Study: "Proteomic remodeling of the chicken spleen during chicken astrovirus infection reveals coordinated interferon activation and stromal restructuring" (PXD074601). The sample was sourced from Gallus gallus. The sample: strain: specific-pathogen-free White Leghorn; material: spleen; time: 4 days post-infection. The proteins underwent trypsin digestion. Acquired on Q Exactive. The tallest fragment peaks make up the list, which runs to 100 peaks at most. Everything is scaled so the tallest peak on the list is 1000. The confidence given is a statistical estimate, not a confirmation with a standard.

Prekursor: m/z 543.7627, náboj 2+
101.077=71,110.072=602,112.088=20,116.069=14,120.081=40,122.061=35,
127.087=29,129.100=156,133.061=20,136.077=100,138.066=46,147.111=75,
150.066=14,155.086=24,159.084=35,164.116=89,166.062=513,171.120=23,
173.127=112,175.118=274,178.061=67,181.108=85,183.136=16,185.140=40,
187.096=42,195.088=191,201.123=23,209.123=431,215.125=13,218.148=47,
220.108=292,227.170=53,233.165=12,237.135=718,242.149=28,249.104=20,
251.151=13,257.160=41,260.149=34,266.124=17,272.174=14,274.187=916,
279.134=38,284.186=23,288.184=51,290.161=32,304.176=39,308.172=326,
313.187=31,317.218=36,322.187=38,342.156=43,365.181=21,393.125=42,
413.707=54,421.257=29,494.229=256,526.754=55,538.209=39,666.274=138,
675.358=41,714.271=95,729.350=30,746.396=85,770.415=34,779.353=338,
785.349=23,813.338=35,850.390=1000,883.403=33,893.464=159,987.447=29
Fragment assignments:
175.118 → y1
274.187 → y2
538.209 → y4
666.274 → y5
779.353 → y6
850.390 → y7
987.447 → y8
494.229 → y8²⁺
237.135 → b2
308.172 → b3
421.257 → b4
813.338 → b7
257.160 → y2-NH3
290.161 → b3-H2O
242.149 → internal-IQ
313.187 → internal-AIQ
322.187 → internal-HAI
110.072 → imm H
112.088 → imm R-NH3
Best match: VHAIQC(mmts)DVR
Match probability: 99%
PTMs: methylthio (MMTS) blocking on C6
Formula: C44H75N15O13S2
Monoisotopic mass: 1085.5110 Da
Mass error: -0.2 ppm
Share of listed intensity explained: 57%
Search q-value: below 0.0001
Protein match: 2,4-dienoyl-CoA reductase [(3E)-enoyl-CoA-producing], mitochondrial (DECR1, A0A8V0YG03)
Organism: Gallus gallus
Residues the ladder does not order: C6-D7